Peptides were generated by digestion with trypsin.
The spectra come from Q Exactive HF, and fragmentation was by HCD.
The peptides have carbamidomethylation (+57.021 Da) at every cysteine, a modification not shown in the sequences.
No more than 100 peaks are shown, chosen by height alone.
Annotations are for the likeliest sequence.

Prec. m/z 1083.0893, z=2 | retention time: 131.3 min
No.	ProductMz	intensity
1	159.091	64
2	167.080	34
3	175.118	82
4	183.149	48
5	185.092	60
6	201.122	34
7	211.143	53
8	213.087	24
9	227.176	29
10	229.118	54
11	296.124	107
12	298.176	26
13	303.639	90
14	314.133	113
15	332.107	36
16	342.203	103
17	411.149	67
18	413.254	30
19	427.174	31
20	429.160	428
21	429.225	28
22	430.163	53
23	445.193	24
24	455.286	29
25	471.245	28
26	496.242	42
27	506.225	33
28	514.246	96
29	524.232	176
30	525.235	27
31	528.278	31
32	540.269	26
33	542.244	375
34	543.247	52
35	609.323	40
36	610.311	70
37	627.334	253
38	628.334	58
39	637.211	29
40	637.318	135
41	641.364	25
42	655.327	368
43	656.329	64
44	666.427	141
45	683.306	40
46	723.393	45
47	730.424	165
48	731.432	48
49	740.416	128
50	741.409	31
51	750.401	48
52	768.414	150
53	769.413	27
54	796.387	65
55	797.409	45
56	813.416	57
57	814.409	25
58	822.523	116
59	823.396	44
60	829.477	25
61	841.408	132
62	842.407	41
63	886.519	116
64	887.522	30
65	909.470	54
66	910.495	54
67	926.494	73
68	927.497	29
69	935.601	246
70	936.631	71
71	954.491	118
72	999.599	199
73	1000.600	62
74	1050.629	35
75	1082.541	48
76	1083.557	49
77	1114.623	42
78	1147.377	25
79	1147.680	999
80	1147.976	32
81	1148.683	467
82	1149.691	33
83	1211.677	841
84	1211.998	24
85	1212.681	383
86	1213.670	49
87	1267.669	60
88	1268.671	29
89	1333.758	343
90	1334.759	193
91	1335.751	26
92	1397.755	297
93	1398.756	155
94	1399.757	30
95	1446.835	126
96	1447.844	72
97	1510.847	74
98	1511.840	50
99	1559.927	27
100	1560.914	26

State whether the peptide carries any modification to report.
Yes - oxidation on M16.

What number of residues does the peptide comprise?
Peptide length = 19 residues.

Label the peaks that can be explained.
175.118 y1 +R, 730.424 y6, 886.519 y8 +GV, 999.599 y9 +I, 1114.623 y10 +D, 1211.677 y11 +P, 1397.755 y12 +W, 1510.847 y13 +L, 211.143 b2 +LP, 298.176 b3 +S, 542.244 b5 +ED, 655.327 b6 +L, 768.414 b7 +L, 954.491 b8 +W, 666.427 y6-CH4SO, 935.601 y9-CH4SO, 1050.629 y10-CH4SO, 1147.680 y11-CH4SO, 1333.758 y12-CH4SO, 1446.835 y13-CH4SO, 1559.927 y14-CH4SO, 524.232 b5-H2O, 637.318 b6-H2O, 750.401 b7-H2O, 183.149 a2, 514.246 a5, 627.334 a6, 740.416 a7, 926.494 a8, 296.124 int. PSE-H2O, 314.133 int. PSE, 332.107 int. SED, 342.203 int. DLL, 413.254 int. LLW, 429.160 int. PSED, 445.193 int. SEDL, 471.245 int. EDLL, 528.278 int. DLLW, 159.091 imm W, 430.163 int. PSED iso1, 525.235 b5-H2O iso1, 543.247 b5 iso1, 628.334 a6 iso1, 656.329 b6 iso1, 731.432 y6 iso1, 769.413 b7 iso1, 887.522 y8 iso1, 927.497 a8 iso1, 1000.600 y9 iso1, 1148.683 y11-CH4SO iso1, 1149.691 y11-CH4SO iso2, 1212.681 y11 iso1, 1334.759 y12-CH4SO iso1, 1335.751 y12-CH4SO iso2, 1398.756 y12 iso1, 1399.757 y12 iso2, 1447.844 y13-CH4SO iso1, 1511.840 y13 iso1

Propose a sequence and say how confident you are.
LPSEDLLWPDIGVPIM(ox)VVR
Certainty: 99%